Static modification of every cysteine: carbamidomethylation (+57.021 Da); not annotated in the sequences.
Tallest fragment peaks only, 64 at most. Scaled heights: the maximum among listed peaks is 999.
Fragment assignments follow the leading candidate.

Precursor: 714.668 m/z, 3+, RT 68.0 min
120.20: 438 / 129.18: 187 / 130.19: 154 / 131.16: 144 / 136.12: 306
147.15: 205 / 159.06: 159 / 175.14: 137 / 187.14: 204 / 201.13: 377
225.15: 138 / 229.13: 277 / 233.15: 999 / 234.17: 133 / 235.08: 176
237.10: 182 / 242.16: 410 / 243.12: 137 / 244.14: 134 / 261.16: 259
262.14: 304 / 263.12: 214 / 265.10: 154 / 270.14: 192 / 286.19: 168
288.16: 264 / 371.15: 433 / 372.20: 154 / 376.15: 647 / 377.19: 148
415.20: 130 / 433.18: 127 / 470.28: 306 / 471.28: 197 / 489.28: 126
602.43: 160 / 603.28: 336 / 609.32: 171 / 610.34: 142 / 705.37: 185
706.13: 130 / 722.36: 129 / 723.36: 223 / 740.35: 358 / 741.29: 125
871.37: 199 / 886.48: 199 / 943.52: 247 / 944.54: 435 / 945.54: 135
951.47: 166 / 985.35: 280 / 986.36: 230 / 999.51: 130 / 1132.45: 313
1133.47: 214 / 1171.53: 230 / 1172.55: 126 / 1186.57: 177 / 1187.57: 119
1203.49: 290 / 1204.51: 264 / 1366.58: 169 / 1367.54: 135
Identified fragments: 147.15 (y1 +K), 262.14 (y2 +D), 603.28 (y5 +NNL), 740.35 (y6 +H), 371.15 (y6^2+), 871.37 (y7 +M), 985.35 (y8 +N), 1132.45 (y9 +F), 1203.49 (y10 +A), 602.43 (y10^2+), 1366.58 (y11 +Y), 261.16 (b2 +LF), 376.15 (b3 +D), 470.28 (b8^2+), 722.36 (y6-H2O), 723.36 (y6-NH3), 233.15 (a2), 489.28 (y4 or b4), 120.20 (imm F), 136.12 (imm Y), 377.19 (b3 M+1), 741.29 (y6 M+1), 1133.47 (y9 M+1), 1204.51 (y10 M+1), 1367.54 (y11 M+1)
Best match: LFDLGETYAFNMHNNLDK [0.99]
PTMs: none | Elemental formula: C96H140N24O30S | Cleavages seen: 11 of 17 | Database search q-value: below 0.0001 | Protein: Sodium bicarbonate cotransporter 3 (SLC4A7, Q9Y6M7) | Location: 743-760 | Protein's organism: Homo sapiens | Precursor neutral mass: 2140.982 Da | Residues the ladder does not order: L1-F2, L4-T7, N14-L16

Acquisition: The sample derives from Homo sapiens. The sample: run type: fraction series; strain: HCCLM3; material: cultured cells; health: hepatocellular carcinoma; medium: DMEM with 10% fetal bovine serum; extract: whole-cell lysate tryptic peptides, high-pH reversed-phase fractionated; fraction: 6. For digestion, trypsin was used. MS2 spectra: HCD, acquired on Q Exactive HF. Fragments were measured at unit resolution, so match them within 0.5 m/z.